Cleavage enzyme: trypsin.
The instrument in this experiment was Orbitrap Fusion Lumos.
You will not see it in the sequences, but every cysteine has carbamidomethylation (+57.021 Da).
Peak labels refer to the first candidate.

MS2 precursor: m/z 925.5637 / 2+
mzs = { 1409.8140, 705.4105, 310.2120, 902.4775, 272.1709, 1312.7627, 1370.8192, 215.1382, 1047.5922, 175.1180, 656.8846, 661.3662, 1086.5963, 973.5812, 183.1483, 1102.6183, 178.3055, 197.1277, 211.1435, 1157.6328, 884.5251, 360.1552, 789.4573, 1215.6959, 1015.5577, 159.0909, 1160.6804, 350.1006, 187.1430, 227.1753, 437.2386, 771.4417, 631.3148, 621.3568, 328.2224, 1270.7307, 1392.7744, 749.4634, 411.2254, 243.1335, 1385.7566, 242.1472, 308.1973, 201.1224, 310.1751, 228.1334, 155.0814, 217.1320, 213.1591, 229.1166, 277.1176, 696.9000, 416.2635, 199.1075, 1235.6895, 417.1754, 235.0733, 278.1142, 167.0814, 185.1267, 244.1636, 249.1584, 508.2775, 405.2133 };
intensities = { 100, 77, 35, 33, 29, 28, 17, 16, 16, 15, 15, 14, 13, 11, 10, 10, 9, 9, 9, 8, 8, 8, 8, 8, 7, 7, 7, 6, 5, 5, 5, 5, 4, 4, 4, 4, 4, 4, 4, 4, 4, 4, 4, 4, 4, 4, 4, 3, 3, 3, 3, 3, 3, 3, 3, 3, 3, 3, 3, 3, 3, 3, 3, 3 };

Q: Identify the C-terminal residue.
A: R = arginine.

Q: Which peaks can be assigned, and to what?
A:
  175.12 y1 +R
  661.37 y5
  789.46 y6 +K
  973.58 y8 +AL
  1102.62 y9 +E
  1215.70 y10 +I
  1312.76 y11 +P
  656.88 y11++
  1409.81 y12 +P
  705.41 y12++
  215.14 b2 +LT
  328.22 b3 +I
  771.44 y6-H2O
  884.53 y7-H2O
  1392.77 y12-NH3
  696.90 y12-NH3++
  197.13 b2-H2O
  310.21 b3-H2O
  187.14 a2
  183.15 int(LP-CO)
  185.13 int(AL)
  211.14 int(LP)
  227.18 int(IL)
  243.13 int(IE)
  277.12 int(FE)
  308.20 int(LPP)
  411.23 int(PIEA)
  437.24 int(PPIE)
  508.28 int(PPIEA)
  621.36 int(PPIEAL)

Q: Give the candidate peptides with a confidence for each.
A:
1) LTILPPIEALKPLFER (confidence 0.99)

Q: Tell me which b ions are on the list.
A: b2 and b3.

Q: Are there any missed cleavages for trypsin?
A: None.

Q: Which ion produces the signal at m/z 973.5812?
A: What appears at m/z 973.5812 is y8, namely the last 8 residues (ALKPLFER), charge 1+.

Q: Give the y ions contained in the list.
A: y1, y5, y6, y8, y9, y10, y11 and y12.